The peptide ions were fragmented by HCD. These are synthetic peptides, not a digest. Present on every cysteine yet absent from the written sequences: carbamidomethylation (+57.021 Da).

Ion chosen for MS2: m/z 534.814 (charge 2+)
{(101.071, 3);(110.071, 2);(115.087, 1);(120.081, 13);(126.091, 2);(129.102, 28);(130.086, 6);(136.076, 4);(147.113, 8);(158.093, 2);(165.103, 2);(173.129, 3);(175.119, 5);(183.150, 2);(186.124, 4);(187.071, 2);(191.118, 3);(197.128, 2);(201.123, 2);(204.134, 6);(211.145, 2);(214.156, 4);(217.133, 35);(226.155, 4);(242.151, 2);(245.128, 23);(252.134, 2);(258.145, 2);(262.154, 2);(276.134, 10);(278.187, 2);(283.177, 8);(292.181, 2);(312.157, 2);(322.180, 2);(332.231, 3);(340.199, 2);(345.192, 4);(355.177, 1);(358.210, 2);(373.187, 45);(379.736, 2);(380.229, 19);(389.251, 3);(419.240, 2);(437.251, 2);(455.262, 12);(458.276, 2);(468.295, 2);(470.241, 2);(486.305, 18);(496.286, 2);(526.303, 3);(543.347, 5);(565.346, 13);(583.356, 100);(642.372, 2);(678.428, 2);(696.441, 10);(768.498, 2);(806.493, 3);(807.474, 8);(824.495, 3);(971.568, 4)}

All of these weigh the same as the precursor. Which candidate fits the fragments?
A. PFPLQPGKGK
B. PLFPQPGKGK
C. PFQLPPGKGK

Candidate C, PFQLPPGKGK. b and y ions matched: 9 for A, 9 for B and 12 for C.

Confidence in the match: 99%
Annotation: 101.071 -> imm Q; 120.081 -> imm F; 129.102 -> y1-H2O+; 130.086 -> y1-NH3+; 147.113 -> y1+; 183.150 -> internal LP-CO; 186.124 -> y2-H2O+; 204.134 -> y2+; 211.145 -> internal LP; 214.156 -> internal QL-CO; 217.133 -> a2+; 242.151 -> internal QL; 245.128 -> b2+; 252.134 -> internal PPG; 276.134 -> internal FQ; 283.177 -> internal PGK; 292.181 -> y6++; 332.231 -> y3+; 340.199 -> internal PGKG; 345.192 -> a3+; 355.177 -> b3-H2O+; 373.187 -> b3+; 380.229 -> internal PPGK; 389.251 -> y4+; 437.251 -> internal PPGKG; 486.305 -> y5+; 526.303 -> precursor-NH3++; 583.356 -> y6+; 696.441 -> y7+; 807.474 -> y8-NH3+; 824.495 -> y8+; 971.568 -> y9+